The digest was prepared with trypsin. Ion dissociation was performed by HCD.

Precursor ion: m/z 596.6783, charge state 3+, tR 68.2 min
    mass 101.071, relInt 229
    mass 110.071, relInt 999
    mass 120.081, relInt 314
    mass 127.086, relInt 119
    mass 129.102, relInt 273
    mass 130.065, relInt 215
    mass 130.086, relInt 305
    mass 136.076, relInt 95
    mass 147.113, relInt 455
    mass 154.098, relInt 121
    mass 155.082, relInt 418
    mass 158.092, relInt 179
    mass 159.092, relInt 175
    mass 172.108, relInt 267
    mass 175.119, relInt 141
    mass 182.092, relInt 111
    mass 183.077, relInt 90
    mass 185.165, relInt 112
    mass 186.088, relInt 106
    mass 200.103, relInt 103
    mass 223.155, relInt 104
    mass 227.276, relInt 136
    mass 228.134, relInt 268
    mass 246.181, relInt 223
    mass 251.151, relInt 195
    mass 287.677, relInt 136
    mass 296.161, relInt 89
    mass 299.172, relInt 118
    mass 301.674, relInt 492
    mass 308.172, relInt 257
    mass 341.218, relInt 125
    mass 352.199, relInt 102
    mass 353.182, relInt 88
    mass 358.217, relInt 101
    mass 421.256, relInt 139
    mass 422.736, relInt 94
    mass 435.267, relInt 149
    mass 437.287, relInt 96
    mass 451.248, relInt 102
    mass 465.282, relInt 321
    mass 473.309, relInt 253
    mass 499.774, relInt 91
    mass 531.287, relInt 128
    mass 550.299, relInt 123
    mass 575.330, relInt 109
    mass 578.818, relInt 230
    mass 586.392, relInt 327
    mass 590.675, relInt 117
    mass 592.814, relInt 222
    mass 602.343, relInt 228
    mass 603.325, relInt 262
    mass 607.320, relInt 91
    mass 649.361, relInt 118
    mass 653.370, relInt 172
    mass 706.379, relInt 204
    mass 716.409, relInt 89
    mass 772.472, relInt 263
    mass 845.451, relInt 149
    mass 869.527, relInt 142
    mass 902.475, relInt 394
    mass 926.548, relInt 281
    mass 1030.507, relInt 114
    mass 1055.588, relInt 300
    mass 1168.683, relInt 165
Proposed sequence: QALGLHLEGPWLNLVK
Conf.: more likely than not, 75%
Lower-ranked matches: QALGLHLEGPWLNIVK, less likely, 20%
Fragment matches (top candidate):
- 147.113: y1
- 246.181: y2
- 473.309: y4
- 586.392: y5
- 772.472: y6
- 869.527: y7
- 435.267: y7(2+)
- 926.548: y8
- 1055.588: y9
- 1168.683: y10
- 653.370: y11(2+)
- 200.103: b2
- 129.102: y1-H2O
- 130.086: y1-NH3
- 182.092: b2-H2O
- 183.077: b2-NH3
- 296.161: b3-NH3
- 352.199: b4-H2O
- 353.182: b4-NH3
- 465.282: b5-H2O
- 602.343: b6-H2O
- 603.325: b6-NH3
- 301.674: b6-H2O(2+)
- 716.409: b7-NH3
- 358.217: b7-H2O(2+)
- 845.451: b8-NH3
- 422.736: b8-H2O(2+)
- 902.475: b9-NH3
- 451.248: b9-H2O(2+)
- 499.774: b10-H2O(2+)
- 592.814: b11-H2O(2+)
- 649.361: b12-H2O(2+)
- 706.379: b13-H2O(2+)
- 101.071: a1
- 172.108: a2
- 590.675: p-H2O(3+)
- 127.086: internal GP-CO
- 155.082: internal GP
- 223.155: internal LH-CO
- 228.134: internal LN
- 251.151: internal LH
- 308.172: internal GLH
- 341.218: internal LNL
- 421.256: internal LGLH
- 110.071: immonium H
- 159.092: immonium W